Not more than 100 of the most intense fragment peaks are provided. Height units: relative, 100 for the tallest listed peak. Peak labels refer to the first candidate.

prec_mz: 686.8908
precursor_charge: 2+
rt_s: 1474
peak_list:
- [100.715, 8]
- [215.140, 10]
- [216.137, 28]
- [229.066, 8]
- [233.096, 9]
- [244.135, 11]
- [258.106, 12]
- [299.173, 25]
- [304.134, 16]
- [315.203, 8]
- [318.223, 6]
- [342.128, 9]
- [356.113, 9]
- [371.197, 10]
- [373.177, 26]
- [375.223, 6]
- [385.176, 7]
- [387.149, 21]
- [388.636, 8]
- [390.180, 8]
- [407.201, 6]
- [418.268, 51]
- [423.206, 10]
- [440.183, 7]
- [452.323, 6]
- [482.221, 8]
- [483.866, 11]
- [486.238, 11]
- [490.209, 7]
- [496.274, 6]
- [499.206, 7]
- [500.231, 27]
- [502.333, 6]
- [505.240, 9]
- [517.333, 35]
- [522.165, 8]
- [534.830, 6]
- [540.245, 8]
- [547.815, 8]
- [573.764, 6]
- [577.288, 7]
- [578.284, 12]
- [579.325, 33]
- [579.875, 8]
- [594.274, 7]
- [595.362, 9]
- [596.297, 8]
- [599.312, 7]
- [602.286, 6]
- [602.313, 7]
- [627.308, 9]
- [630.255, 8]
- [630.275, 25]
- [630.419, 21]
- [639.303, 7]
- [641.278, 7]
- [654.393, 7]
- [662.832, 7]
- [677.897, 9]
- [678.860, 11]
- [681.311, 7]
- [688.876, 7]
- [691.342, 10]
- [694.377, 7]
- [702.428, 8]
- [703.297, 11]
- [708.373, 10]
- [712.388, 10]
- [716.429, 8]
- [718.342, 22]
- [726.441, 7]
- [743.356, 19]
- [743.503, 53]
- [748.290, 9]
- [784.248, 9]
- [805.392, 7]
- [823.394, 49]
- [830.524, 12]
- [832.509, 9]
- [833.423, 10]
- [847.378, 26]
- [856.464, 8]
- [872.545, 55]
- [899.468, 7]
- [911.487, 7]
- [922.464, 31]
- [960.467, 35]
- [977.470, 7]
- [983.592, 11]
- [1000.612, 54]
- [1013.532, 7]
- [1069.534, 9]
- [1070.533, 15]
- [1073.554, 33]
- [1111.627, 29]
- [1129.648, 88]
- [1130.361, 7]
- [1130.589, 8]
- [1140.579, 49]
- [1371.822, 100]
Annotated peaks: 418.27 y4, 517.33 y5 +V, 630.42 y6 +L, 743.50 y7 +I, 872.55 y8 +E, 1000.61 y9 +Q, 1129.65 y10 +E, 373.18 b3 +(cam)-SVE, 630.28 b5 +QE, 743.36 b6 +I, 983.59 y9-NH3, 1111.63 y10-H2O, 216.14 a2, 387.15 int EQE
Candidate: (cam)-SVEQEILVTGIK
Probability: 0.70
Runners-up: another sequence or form [0.30]
Precursor neutral mass: 1371.767 Da

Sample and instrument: Peptides were generated by digestion with trypsin. Note that the instrument was timsTOF Pro.